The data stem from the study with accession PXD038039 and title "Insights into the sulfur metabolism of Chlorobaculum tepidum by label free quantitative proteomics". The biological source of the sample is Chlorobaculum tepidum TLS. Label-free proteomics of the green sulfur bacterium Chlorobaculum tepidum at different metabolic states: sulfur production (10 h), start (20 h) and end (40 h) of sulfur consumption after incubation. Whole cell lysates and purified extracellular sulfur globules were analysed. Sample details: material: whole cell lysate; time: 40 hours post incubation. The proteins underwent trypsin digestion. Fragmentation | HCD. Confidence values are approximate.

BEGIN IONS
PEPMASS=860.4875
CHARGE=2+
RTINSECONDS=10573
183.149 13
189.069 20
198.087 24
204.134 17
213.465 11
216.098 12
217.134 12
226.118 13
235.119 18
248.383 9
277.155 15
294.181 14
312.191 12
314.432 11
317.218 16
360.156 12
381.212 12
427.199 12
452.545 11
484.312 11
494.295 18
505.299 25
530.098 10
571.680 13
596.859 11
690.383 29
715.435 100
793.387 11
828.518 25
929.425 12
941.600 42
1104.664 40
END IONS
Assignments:
y7: 715.44
y9: 941.60
y10: 1104.66
y8: 828.52
y5: 505.30
NT-H2O internal: 198.09
b2: 189.07
y2: 204.13
y3: 317.22
LY internal: 277.16
PLT-H2O internal: 294.18
PLT internal: 312.19
NT internal: 216.10
Candidate: MGVNTLYLLPLTSIGK
Confidence: 99%
PTMs: none
Matched intensity: 59%
Protein: Alpha-amylase family protein (CT0977, Q8KDR8)
Taxon: Chlorobaculum tepidum